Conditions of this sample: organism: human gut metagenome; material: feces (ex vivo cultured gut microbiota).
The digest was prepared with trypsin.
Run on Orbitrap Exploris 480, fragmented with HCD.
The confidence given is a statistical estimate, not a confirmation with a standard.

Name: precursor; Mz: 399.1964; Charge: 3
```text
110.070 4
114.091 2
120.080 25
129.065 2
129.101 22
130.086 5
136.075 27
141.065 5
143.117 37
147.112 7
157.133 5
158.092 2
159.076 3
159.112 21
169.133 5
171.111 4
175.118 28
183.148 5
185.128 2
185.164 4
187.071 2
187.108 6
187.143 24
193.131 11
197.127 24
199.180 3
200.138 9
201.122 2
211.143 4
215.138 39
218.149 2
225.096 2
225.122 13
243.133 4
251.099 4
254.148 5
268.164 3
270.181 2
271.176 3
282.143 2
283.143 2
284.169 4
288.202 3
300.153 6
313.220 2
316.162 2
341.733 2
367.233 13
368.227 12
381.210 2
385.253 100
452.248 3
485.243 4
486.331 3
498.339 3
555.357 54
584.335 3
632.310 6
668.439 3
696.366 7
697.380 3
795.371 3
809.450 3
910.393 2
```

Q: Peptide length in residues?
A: Peptide length = 10 residues.

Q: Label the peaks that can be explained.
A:
mz,ion
147.11,y1
284.17,y2
485.24,y4
632.31,y5
795.37,y6
910.39,y7
215.14,b2
129.10,y1-H2O
130.09,y1-NH3
197.13,b2-H2O
268.16,b3-H2O
187.14,a2
300.15,LAD internal
110.07,imm. H
120.08,imm. F
136.08,imm. Y

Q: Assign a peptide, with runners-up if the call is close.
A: TLADYFNSHK
Estimated confidence: confident, 99%